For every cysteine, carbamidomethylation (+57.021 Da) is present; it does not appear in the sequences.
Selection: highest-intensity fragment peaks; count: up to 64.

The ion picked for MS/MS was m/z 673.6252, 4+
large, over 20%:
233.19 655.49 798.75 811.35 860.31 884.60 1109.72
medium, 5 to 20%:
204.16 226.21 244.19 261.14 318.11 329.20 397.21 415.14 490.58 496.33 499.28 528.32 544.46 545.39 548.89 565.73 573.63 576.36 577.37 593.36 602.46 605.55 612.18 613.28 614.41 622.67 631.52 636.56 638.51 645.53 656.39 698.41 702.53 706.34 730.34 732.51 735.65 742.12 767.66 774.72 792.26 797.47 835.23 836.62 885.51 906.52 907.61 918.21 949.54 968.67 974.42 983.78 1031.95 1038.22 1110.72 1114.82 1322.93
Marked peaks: 204.16 y2+, 233.19 a2+, 261.14 b2+, 318.11 b3+, 496.33 y4+, 548.89 b10++, 593.36 y5-H2O+, 605.55 b11++, 612.18 y11++, 698.41 y6+, 730.34 y19+++, 735.65 b13++, 742.12 y13++, 797.47 y7+, 798.75 y14++, 811.35 y22+++, 860.31 y23+++, 884.60 y8+, 885.51 y8+ 13C, 974.42 y17++, 983.78 b9+, 1038.22 y18++, 1109.72 y10+, 1110.72 y10+ 13C, 1322.93 b12+
Call: IFGGEIKTHILLFLPKSVSDYEGK
Probability correct: 0.99
Modified residues: none
Molecular formula: C127H199N29O35
Precursor error: +1.2 ppm
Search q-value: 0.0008
Observed mass: 2690.472 Da
Residues the ladder does not order: G4-E5, T8-H9, P15-K16, S19-D20, Y21-E22, G23-K24

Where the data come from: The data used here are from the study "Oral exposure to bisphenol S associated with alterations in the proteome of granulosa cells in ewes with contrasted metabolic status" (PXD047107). Source organism: Ovis aries. The study examines how chronic oral bisphenol S exposure (0 or 50 µg/kg/day) affects the granulosa cell proteome of ewes on restricted or well-fed diets, in a 2x2 design with 4 pooled biological replicates per group. Recorded for this sample: strain: Ile-de-France; material: granulosa cells from preovulatory follicles; fraction: gel band 2. The digest was prepared with trypsin. The instrument in this experiment was LTQ Orbitrap Velos. The fragment scans are low resolution (about ±0.5 m/z).